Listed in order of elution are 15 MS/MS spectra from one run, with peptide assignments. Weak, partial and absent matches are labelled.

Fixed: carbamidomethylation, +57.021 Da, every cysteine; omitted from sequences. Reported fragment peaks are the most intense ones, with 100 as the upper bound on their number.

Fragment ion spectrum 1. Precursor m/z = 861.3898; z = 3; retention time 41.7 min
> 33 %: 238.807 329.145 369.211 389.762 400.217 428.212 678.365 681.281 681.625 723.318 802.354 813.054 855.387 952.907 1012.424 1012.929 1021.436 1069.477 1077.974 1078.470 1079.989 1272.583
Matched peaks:
mz,ion
723.318,y13^2+
952.907,y18^2+
1021.436,y19^2+ +H
1077.974,y20^2+ +I
329.145,b4
428.212,b5 +V
678.365,b7 +IH
1012.424,y19-18^2+
1012.929,y19-17^2+
1069.477,y20-17^2+
400.217,a5
855.387,parent-18^3+
1078.470,y20^2+ isotope
Top candidate: AGAEVIHGSLSDIHTSGHGGQEEQK + a calcium ion in place of two protons (+37.947 Da) (site open)
ID confidence: low
Other contenders: none found

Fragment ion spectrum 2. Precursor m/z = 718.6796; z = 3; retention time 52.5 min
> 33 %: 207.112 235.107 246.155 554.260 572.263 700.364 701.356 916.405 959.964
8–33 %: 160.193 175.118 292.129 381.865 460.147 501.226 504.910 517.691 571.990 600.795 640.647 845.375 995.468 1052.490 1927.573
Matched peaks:
mz,ion
845.375,y7
916.405,y8 +A
600.795,y11^2+ +VGK
959.964,y18^2+
995.468,y19^2+ +A
235.107,b2 +YA
292.129,b3 +G
1052.490,b10
207.112,a2
Top candidate: YAGAFDKAEVGKATAESM[+15.9949]YK with an M+1 precursor
ID confidence: fairly high
Other contenders: none found
Modifications: oxidation on M18
Matched intensity: 39%
Cleavages seen: 7 of 19

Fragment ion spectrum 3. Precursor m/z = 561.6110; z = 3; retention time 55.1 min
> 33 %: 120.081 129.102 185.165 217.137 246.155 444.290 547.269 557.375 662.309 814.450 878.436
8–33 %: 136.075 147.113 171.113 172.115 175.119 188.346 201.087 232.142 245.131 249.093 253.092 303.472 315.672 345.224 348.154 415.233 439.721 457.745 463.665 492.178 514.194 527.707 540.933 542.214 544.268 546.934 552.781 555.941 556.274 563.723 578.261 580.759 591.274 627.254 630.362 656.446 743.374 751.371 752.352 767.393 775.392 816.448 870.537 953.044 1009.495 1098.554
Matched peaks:
mz,ion
175.119,y1 +R
232.142,y2 +G
345.224,y3 +I
444.290,y4 +V
557.375,y5 +I
656.446,y6 +V
544.268,y9^2+ +E[+37.9469]YT
463.665,b7^2+
514.194,b8^2+ +T
563.723,b9^2+ +V
578.261,b5-18
555.941,parent-17^3+
136.075,Y immonium
556.274,parent-17^3+ isotope
Top candidate: HQSKDEYTVIVIGR, carrying a calcium ion in place of two protons (+37.947 Da) at an undetermined site
ID confidence: fairly high
Other contenders: none found

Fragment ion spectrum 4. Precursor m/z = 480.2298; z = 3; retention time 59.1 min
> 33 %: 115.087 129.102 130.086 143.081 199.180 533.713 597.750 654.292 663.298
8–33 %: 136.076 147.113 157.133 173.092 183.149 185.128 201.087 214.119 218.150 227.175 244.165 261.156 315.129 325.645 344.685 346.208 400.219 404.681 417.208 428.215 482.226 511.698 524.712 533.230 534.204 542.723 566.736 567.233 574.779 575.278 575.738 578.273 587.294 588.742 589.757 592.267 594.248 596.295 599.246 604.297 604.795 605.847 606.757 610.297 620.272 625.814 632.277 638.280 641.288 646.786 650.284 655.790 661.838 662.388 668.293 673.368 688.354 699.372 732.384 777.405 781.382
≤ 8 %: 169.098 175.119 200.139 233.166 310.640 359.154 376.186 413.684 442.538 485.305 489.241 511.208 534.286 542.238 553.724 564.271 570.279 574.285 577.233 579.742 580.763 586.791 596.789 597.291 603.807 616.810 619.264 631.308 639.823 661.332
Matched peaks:
mz,ion
147.113,y1 +K
261.156,y3 +GG
376.186,y4 +D
578.273,y6 +TT
542.238,y10^2+
606.757,y11^2+ +E
663.298,y12^2+ +L
227.175,b2 +LL
129.102,y1-18
130.086,y1-17
359.154,y4-17
533.230,y10-18^2+
597.750,y11-18^2+
654.292,y12-18^2+
199.180,a2
Top candidate: LLEQEPITTDGGK plus a calcium ion in place of two protons (+37.947 Da), site not determined
ID confidence: fairly high
Other contenders: none found

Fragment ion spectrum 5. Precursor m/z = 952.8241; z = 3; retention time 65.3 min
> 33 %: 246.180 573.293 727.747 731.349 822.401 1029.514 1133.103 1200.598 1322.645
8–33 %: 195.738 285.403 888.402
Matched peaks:
mz,ion
246.180,y2 +VK
573.293,y5 +PDD
731.349,y7 +GT
1029.514,y10 +ANI
1200.598,y23^2+
1322.645,y25^2+ +N[+0.9840]E
822.401,b15^2+
Top candidate: LVN[+0.9840]EPTVSKDGHHVELAANIGTPDDVK
ID confidence: low
Other contenders: LVNEPTVSKDGHHVELAANIGTPDDVK with an M+1 precursor (low)

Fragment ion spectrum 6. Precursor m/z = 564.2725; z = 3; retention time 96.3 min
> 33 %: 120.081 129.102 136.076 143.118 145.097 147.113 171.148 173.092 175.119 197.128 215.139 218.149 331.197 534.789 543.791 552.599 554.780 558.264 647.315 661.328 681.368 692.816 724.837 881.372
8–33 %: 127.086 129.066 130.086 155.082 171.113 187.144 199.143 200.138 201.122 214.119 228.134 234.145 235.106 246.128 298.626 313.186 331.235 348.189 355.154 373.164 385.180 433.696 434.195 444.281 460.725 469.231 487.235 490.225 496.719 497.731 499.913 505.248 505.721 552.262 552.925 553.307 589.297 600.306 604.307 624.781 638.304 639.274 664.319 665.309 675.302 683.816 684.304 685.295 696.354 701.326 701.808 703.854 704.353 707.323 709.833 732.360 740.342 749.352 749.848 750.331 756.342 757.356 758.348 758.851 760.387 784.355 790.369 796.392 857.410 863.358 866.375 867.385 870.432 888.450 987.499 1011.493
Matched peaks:
mz,ion
175.119,y1 +R
553.307,y4 +SYK
681.368,y5 +Q
796.392,y6 +D
624.781,y10^2+
724.837,y12^2+ +SI
758.851,b13^2+
749.848,b13-18^2+
750.331,b13-17^2+
215.139,a2
558.264,parent-18^3+
136.076,Y immonium
Top candidate: EISISDLVDQSYKR and a potassium ion in place of a proton (+37.956 Da), position not fixed by the fragments
ID confidence: low
Other contenders: none found

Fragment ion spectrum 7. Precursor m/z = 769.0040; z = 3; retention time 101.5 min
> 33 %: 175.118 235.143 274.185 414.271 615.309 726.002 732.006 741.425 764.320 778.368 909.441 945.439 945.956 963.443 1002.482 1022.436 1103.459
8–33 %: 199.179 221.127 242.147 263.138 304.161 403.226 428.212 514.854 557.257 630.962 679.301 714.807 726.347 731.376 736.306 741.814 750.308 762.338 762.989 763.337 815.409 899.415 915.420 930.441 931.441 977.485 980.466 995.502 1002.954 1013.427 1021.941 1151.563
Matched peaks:
mz,ion
175.118,y1 +R
274.185,y2 +V
403.226,y3 +E
615.309,y5 +PD
778.368,y6 +Y
915.420,y7 +H
1021.941,y16^2+
1103.459,y17^2+ +Y
263.138,b2 +VY
764.320,b12^2+
679.301,y11-18^2+
1013.427,y16-17^2+
235.143,a2
762.989,parent-18^3+
763.337,parent-17^3+
1022.436,y16^2+ isotope
Top candidate: VYENCILMESIHYPDEVR and a calcium ion in place of two protons (+37.947 Da), position not fixed by the fragments
ID confidence: low
Other contenders: none found

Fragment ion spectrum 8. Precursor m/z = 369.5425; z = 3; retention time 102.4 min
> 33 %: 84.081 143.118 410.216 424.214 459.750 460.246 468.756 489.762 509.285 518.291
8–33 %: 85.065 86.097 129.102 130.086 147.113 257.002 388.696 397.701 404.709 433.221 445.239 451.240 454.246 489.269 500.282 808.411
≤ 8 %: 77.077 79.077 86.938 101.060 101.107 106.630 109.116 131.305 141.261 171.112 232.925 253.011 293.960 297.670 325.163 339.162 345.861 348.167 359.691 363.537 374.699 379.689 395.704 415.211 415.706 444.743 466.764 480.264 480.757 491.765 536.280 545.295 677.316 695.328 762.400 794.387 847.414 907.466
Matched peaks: no ion series assigned
Top candidate: no confident match

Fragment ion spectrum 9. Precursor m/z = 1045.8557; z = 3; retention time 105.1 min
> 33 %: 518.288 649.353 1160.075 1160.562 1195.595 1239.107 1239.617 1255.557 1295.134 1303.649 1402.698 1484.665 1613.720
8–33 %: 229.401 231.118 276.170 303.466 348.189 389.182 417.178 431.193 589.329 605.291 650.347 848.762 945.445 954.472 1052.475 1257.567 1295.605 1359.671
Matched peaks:
mz,ion
649.353,y5
1402.698,y11
1160.075,y21^2+
1195.595,y22^2+ +A
1239.107,y23^2+ +S
1359.671,y25^2+ +LQ
231.118,b2 +VM
417.178,b4 +GE
1255.557,b14-18
389.182,a4
431.193,internal MGEL
1239.617,y23^2+ isotope
Top candidate: VMGELQSAGGAASNMVTKPFLHQMPEYLK with an M+1 precursor
ID confidence: fairly high
Other contenders: none found
Modifications: none
Matched intensity: 49%
Cleavages seen: 7 of 28

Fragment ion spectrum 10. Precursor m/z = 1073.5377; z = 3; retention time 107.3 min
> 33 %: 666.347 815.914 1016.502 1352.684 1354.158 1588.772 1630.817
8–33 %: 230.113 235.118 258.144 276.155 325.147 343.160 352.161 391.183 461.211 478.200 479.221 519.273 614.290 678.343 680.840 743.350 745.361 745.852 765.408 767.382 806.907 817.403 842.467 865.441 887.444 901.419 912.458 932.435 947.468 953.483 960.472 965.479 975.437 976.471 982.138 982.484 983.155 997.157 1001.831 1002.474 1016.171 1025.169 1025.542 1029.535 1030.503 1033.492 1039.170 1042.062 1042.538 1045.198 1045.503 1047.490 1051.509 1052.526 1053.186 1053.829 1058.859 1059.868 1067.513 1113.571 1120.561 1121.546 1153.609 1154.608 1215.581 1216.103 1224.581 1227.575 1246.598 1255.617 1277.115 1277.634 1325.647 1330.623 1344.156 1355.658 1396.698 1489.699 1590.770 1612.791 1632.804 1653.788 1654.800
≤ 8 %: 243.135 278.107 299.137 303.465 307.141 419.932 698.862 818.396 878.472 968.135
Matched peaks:
mz,ion
276.155,y2 +EK
391.183,y3 +D
519.273,y4 +K
666.347,y5 +F
765.408,y6 +V
1025.542,y8 +FL
1153.609,y9 +Q
1325.647,y11 +GD
1396.698,y12 +A
698.862,y12^2+
767.382,y13^2+ +H
1630.817,y14 +P
815.914,y14^2+
865.441,y15^2+ +V
1352.684,y24^2+
997.157,y27^3+ +PST
1016.171,y28^3+ +G
230.113,b3 +TAG
1246.598,b13
1489.699,b15 +NE
1588.772,b16 +V
947.468,b19^2+ +PHA
1033.492,b21^2+ +GD
1227.575,b24^2+ +QFL
1277.115,b25^2+ +V
258.144,y2-18
1612.791,y14-18
806.907,y14-18^2+
1113.571,y20-18^2+
1344.156,y24-17^2+
1067.513,parent-18^3+
235.118,internal PH
325.147,internal NEV-18
343.160,internal NEV
478.200,internal PHAGD
1016.502,y28^3+ isotope
1154.608,y9 isotope
Top candidate: TAGPSTPVEITGLNEVPHAGDQFLVFKDEK + a sodium ion in place of a proton (+21.982 Da) (site open)
ID confidence: low
Other contenders: none found

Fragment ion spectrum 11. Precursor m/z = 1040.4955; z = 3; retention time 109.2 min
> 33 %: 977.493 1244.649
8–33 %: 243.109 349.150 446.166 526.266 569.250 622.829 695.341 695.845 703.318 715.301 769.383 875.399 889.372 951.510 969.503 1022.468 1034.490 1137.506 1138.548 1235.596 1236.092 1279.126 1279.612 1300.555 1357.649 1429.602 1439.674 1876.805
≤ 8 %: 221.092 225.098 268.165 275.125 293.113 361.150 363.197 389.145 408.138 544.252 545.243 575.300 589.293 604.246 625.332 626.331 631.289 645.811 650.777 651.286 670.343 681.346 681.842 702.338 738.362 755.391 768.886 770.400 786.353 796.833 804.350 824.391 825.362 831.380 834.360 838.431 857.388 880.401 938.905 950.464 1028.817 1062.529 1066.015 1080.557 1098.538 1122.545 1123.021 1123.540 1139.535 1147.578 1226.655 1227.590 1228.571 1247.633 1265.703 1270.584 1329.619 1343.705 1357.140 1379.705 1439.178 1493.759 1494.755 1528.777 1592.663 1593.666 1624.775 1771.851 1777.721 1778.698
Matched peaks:
mz,ion
363.197,y3 +TSR
526.266,y4 +Y
625.332,y5 +V
838.431,y7 +NV
951.510,y8 +L
1080.557,y9 +E
1265.703,y11 +KG
1379.705,y12 +N
1493.759,y13 +N
1771.851,y15 +FM
950.464,y16^2+ +Q
1122.545,y19^2+ +NMV
1235.596,y21^2+ +PE
1279.126,y22^2+ +S
1357.140,y24^2+ +GV
243.109,b2 +QN
875.399,b8
681.842,y12-17^2+
1270.584,y22-17^2+
225.098,b2-18
389.145,b3-17
446.166,b4-17
544.252,b5-18
545.243,b5-17
631.289,b6-18
857.388,b8-18
1034.490,parent-17^3+
626.331,y5 isotope
1236.092,y21^2+ isotope
1357.649,y24^2+ isotope
1494.755,y13 isotope
Top candidate: QNYGVSPENMVQFMNNKGELNVVYTSR with an M+1 precursor
ID confidence: low
Other contenders: QNYGVSPENMVQFMN[+0.9840]NKGELNVVYTSR (very low); QNYGVSPEN[+0.9840]MVQFMNNKGELNVVYTSR (very low); QNYGVSPENMVQ[+0.9840]FMNNKGELNVVYTSR (very low)

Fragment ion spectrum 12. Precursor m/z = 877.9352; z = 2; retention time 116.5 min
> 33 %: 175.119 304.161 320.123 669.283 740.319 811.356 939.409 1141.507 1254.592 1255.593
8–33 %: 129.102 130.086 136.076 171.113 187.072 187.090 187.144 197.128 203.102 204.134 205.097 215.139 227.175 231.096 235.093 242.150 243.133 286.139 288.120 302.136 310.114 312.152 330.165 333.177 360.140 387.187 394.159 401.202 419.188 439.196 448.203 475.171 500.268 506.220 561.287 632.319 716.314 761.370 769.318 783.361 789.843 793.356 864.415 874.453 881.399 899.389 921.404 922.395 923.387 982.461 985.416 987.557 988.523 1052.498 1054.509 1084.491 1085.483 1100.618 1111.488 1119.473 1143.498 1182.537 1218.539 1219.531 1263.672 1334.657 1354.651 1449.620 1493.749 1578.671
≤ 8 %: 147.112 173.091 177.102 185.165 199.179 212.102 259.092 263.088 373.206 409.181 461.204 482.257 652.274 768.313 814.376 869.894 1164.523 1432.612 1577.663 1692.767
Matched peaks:
mz,ion
175.119,y1 +R
783.361,y6
985.416,y8 +SD
1084.491,y9 +V
1141.507,y10 +G
1254.592,y11 +L
215.139,b2 +LT
330.165,b3 +D
401.202,b4 +A
500.268,b5 +V
197.128,b2-18
312.152,b3-18
482.257,b5-18
187.144,a2
373.206,a4
286.139,internal DAV
288.120,internal TDA
302.136,internal VSD
387.187,internal TDAV
1255.593,y11 isotope
Top candidate: LTDAVLGVSDWMFSGR with an M+1 precursor
ID confidence: high
Other contenders: none found
Modifications: none
Matched intensity: 25%
Cleavages seen: 9 of 15

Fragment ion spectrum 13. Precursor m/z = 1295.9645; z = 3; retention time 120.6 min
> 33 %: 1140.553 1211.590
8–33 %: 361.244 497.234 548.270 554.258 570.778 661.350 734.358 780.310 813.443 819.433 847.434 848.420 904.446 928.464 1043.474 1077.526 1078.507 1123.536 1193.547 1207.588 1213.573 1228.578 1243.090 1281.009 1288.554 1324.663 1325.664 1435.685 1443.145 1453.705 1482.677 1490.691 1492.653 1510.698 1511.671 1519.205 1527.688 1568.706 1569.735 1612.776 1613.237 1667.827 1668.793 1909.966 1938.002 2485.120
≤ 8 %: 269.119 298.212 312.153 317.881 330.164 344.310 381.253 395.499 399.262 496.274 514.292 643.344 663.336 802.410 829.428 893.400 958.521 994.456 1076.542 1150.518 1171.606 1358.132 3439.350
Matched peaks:
mz,ion
361.244,y3 +LTK
813.443,y7
928.464,y8 +D
1140.553,y10 +PD
570.778,y10^2+
1211.590,y11 +A
1324.663,y12 +L
1453.705,y13 +E
1667.827,y15 +VD
1909.966,y17 +EI
1490.691,y27^2+
1519.205,y28^2+ +G
298.212,b3 +ALL
399.262,b4 +T
514.292,b5 +D
661.350,b6 +F
847.434,b7 +W
904.446,b8 +G
1171.606,b11 +PGL
1123.536,y10-17
1435.685,y13-18
1510.698,y28-17^2+
381.253,b4-18
496.274,b5-18
643.344,b6-18
829.428,b7-18
819.433,a7
312.153,internal LTD-18
330.164,internal LTD
497.234,internal PGLND
554.258,internal PGLNDG
1325.664,y12 isotope
Top candidate: ALLTDFWGPGLNDGPYEQEIVDELAPDDHDTVLTK with an M+2 precursor
ID confidence: fairly high
Other contenders: none found
Modifications: none
Matched intensity: 55%
Cleavages seen: 16 of 34

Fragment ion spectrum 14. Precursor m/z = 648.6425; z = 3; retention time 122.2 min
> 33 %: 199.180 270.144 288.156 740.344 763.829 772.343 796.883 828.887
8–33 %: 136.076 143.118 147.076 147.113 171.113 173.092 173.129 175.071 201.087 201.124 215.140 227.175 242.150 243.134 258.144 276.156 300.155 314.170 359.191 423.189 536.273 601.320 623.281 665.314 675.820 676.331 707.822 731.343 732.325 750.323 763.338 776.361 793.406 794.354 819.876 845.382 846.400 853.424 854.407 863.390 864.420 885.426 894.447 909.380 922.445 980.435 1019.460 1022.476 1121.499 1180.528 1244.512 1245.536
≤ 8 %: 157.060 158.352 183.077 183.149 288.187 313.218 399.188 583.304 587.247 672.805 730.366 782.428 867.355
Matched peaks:
mz,ion
147.113,y1 +K
276.156,y2 +E
423.189,y3 +M[+15.9949]
536.273,y4 +L
665.314,y5 +E
794.354,y6 +E
909.380,y7 +D
1022.476,y8 +L
587.247,y9^2+ +E[+21.9819]
1244.512,y10 +A
707.822,y12^2+ +AV
772.343,y13^2+ +E
828.887,y14^2+ +I
885.426,y15^2+ +L
175.071,b2 +SS
288.156,b3 +L
601.320,b6 +IEA
922.445,b9 +VAE[+21.9819]
258.144,y2-18
359.191,y3-64
776.361,y6-18
845.382,y7-64
1180.528,y10-64
675.820,y12-64^2+
740.344,y13-64^2+
763.338,y13-18^2+
763.829,y13-17^2+
796.883,y14-64^2+
819.876,y14-18^2+
853.424,y15-64^2+
157.060,b2-18
270.144,b3-18
583.304,b6-18
147.076,a2
894.447,a9
143.118,internal AV-28
171.113,internal AV
173.092,internal EA-28
173.129,internal SL-28
183.077,internal EA-18
199.180,internal LI-28
201.087,internal EA
201.124,internal SL
215.140,internal IE-28
227.175,internal LI
242.150,internal AVA
243.134,internal IE
300.155,internal EAV
314.170,internal IEA
Top candidate: SSLIEAVAELDEELM[+15.9949]EK + a sodium ion in place of a proton (+21.982 Da) (site open)
ID confidence: fairly high
Other contenders: none found

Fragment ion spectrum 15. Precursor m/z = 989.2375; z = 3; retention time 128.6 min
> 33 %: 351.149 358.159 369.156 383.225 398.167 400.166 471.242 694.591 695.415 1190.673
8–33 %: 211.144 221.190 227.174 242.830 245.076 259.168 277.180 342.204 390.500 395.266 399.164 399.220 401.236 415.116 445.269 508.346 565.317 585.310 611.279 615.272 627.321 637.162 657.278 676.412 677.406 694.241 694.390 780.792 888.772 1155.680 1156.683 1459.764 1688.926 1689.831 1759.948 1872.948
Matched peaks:
mz,ion
1688.926,y16
1759.948,y17 +A
1190.673,y23^2+
227.174,b2 +LI
342.204,b3 +D
471.242,b4 +E
Top candidate: LIDEIPIIALLATQAEGTTIIKDAAELK with an M+2 precursor
ID confidence: low
Other contenders: none found

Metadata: Sample from Bacillus atrophaeus ATCC 9372. Sample details: strain: ATCC 9372; material: spores; extract: SDS-PAGE single band, trypsin digest. Protein digestion was performed with trypsin. The mass spectrometer used for acquisition was Q Exactive HF.